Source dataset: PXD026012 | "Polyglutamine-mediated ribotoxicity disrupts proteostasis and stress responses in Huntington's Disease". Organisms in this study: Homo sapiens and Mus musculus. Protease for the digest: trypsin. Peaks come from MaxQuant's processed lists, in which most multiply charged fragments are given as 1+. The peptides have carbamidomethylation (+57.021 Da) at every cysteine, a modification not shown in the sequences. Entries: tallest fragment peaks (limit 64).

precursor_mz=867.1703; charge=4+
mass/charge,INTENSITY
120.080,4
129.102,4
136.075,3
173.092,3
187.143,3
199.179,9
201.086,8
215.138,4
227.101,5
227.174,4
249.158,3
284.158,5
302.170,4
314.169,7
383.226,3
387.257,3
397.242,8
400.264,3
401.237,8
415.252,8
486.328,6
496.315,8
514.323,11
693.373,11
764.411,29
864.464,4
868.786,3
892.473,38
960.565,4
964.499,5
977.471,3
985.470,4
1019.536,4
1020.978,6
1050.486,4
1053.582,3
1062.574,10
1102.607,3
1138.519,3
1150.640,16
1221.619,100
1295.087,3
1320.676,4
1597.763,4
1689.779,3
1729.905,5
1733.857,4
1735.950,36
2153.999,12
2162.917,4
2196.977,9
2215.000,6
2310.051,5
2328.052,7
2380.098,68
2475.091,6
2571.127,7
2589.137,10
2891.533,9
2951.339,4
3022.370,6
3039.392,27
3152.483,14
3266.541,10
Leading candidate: EALLSSAVDHGSDEARFWQDLM(ox)NIAGTTLSSK [90%]
Formula: C148H233N41O53S; Theoretical neutral mass: 3464.6518 Da; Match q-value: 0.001; Species: Mus musculus; Measured neutral mass: 3464.652 Da; Residues whose order the peaks leave open: E1-A2, S5-Q19, G26-K32
Peaks accounted for:
imm F: 120.08
y1-H2O: 129.10
a2: 173.09
b2: 201.09
internal-TLS-H2O: 284.16
internal-TLS: 302.17
b3: 314.17
internal-LLSS: 401.24
y7: 693.37
y8: 764.41
b19++: 1050.49
b23++: 1295.09
b20-H2O: 2196.98
b20: 2215.00
b21-H2O: 2310.05
b21: 2328.05
b22: 2475.09
b23-H2O: 2571.13
b23: 2589.14
y28-NH3: 3022.37
y28: 3039.39
y29: 3152.48